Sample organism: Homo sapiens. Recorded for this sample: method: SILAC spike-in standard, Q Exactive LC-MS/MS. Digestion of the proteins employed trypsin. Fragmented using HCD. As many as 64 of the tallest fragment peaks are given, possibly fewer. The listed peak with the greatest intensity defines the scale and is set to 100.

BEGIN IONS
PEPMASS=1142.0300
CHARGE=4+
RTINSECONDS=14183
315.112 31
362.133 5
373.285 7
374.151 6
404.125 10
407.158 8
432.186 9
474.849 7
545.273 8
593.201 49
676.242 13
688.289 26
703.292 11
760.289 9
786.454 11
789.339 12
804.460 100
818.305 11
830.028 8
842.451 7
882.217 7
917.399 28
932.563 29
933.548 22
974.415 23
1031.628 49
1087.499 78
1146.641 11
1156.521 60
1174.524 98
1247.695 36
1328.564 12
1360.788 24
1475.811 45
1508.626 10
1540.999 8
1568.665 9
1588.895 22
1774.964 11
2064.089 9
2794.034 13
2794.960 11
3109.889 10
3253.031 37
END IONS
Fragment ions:
373.285 → y3
804.460 → y7
932.563 → y8
1031.628 → y9
1146.641 → y10
1247.695 → y11
1360.788 → y12
1475.811 → y13
1588.895 → y14
1774.964 → y15
688.289 → b6
789.339 → b7
917.399 → b8
974.415 → b9
1087.499 → b10
1174.524 → b11
1156.521 → b11-18
315.112 → internal-PGC(+57.02)
404.125 → internal-DC(+57.02)Q
407.158 → internal-YGAD
432.186 → internal-PGNY
545.273 → internal-PGNYI
593.201 → internal-PGC(+57.02)YD
Peptide matches:
  FAC(+57.02)TAHTQGLSPGC(+57.02)YDTYGADIDC(+57.02)QWIDITDVKPGNYILK isolated at M+1	0.90
Modified residues: carbamidomethylation on C3, carbamidomethylation on C14 and carbamidomethylation on C24; Molecular formula: C201H299N51O65S3; Intensity explained: 77%; Bond coverage: 16 of 39; Order taken from the database: F1-H6, P12-Q25, P34-Y37, I38-K40